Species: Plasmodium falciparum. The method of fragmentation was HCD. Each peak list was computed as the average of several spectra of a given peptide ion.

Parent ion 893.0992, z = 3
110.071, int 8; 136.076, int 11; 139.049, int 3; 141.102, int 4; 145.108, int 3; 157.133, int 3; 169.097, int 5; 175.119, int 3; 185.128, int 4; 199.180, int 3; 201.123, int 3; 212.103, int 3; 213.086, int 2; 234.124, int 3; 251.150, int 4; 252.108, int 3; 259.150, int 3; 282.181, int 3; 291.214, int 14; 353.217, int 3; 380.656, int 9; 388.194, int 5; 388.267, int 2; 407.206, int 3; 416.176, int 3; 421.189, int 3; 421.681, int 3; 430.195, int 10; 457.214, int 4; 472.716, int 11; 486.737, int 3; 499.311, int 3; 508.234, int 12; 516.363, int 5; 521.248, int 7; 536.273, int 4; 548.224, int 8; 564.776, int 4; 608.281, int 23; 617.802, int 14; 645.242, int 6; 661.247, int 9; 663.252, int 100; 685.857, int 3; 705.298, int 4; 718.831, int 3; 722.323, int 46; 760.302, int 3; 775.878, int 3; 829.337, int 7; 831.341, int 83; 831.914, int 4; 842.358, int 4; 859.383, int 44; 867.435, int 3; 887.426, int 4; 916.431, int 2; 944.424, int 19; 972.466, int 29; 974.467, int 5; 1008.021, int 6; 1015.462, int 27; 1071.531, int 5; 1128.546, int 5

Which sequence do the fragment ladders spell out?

Neutral mass 2676.276 Da (precursor m/z 893.0992, 3+).

Starting from water plus a proton (19.018), the y series reads from the C-terminus:
y1 175.119: +156.101 = R
y3 407.206: +232.087 = possibly M + T
y4 521.248: +114.042 = N
y5 608.281: +87.033 = S
y6 722.323: +114.042 = N
y7 859.383: +137.060 = H
y8 972.466: +113.083 = L/I
y9 1071.531: +99.065 = V
From the last y ion to the intact peptide (MH+): 1605.75 = a stretch of undetermined residues

With a proton (1.007) as the starting point, the b ladder from the N-terminus reads:
b1 259.150: +258.143 = N with the terminal +144.10
b2 388.194: +129.044 = E
b(n) 548.224: +160.030 = possibly C + G
b(n) 663.252: +115.028 = D
b(n) 760.302: +97.050 = P
b(n) 831.341: +71.039 = A
b(n) 944.424: +113.083 = L/I
b(n) 1015.462: +71.038 = A
b(n) 1128.546: +113.084 = L/I

Joining the ladders at b 1128.546 and y 1071.531: 478.21 = a stretch of undetermined residues

Sequence with mass gaps: (+144.10)-NE[gap 160.030]DPALAL[gap 478.21]VLHNSN[gap 232.087]R. Leu and Ile weigh the same, so both are written L.

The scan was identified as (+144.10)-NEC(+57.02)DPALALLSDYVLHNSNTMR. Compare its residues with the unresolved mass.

The gap of 160.030 is C(+57.02), calculated 160.031.
The gap of 478.21 is LSDY, calculated 478.206.
The gap of 232.087 is TM, calculated 232.088.
Calculated mass 2676.276 Da; observed 2676.276 Da.

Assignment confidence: 0.99
Marked peaks: b4 = 663.252, b6 = 831.341, y6 = 722.323, y7 = 859.383, y8 = 972.466, b8 = 1015.462, y5 = 608.281, b7 = 944.424, y10^2 = 617.802, imm(Y) = 136.076, y7^2 = 430.195, b3 = 548.224, imm(H) = 110.071, y4 = 521.248, y18^2 = 1008.021, b4-18 = 645.242, internal-PA = 169.097, y9 = 1071.531, b2 = 388.194, b9 = 1128.546, y6-17 = 705.298, y7-17 = 842.358, internal-PA-28 = 141.102, y9^2 = 536.273, y14^2 = 831.914, parent-17^3 = 887.426, internal-AL = 185.128, internal-LH = 251.150, internal-PALA = 353.217, y7-18^2 = 421.189, y12^2 = 718.831, y8^2 = 486.737, y3 = 407.206, internal-PAL = 282.181, y1 = 175.119, b5 = 760.302, internal-LS = 201.123, y15^2 = 867.435, b1 = 259.150, internal-HN = 252.108, internal-AL-28 = 157.133, cleaved tag = 145.108, y7-17^2 = 421.681, a7 = 916.431, internal-DP = 213.086